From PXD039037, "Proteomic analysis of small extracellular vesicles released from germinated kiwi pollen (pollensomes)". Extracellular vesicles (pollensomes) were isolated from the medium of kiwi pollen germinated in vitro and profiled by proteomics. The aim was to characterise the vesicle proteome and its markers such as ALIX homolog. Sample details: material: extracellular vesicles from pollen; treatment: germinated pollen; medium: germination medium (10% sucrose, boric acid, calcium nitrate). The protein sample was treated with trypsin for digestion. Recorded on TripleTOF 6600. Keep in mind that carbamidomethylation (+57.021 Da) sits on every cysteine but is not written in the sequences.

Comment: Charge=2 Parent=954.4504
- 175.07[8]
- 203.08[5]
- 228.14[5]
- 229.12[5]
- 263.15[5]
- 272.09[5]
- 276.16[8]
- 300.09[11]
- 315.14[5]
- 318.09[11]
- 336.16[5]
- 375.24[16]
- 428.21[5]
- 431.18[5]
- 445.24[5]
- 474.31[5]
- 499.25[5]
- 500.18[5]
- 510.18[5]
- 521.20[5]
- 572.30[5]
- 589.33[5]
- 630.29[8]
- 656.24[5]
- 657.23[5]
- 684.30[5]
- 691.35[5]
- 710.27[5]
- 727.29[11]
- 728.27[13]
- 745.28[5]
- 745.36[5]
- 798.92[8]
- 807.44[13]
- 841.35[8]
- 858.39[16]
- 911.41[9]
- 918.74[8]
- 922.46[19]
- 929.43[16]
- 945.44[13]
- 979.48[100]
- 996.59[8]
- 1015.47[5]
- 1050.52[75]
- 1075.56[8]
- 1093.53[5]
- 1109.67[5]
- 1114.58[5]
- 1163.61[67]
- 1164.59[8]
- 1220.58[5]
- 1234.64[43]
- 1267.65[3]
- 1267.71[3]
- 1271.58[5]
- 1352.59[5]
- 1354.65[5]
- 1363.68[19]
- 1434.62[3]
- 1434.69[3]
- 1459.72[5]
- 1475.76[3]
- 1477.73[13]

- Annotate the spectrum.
  y2 +TR 276.16 | y3 +V 375.24 | y4 +V 474.31 | y5 +D 589.33 | y7 +AF 807.44 | y8 +D 922.46 | y9 +G 979.48 | y10 +A 1050.52 | y11 +L 1163.61 | y12 +A 1234.64 | y13 +E 1363.68 | y14 +N 1477.73 | b3 +DSD 318.09 | b4 +L 431.18 | b8 858.39 | b9 +A 929.43 | b14 1434.62 | y5-NH3 572.30 | y14-H2O 1459.72 | b3-H2O 300.09 | b6-NH3 657.23 | b7-H2O 727.29 | b7-NH3 728.27 | b8-NH3 841.35 | b9-H2O 911.41 | parent-H2O^2+ 945.44 | internal LN 228.14 | internal LNEA 428.21

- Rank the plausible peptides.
  DSDLNEALAGDAFDVVTR (prob. 99%)

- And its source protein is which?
  Peroxidase (CEY00_Acc18172, A0A2R6QGT3), residues 93 to 110.

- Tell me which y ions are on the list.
  y2, y3, y4, y5, y7, y8, y9, y10, y11, y12, y13 and y14.

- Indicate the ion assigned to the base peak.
  You are looking at y9 at m/z 979.48, which corresponds to the last 9 residues (GDAFDVVTR), charge 1+.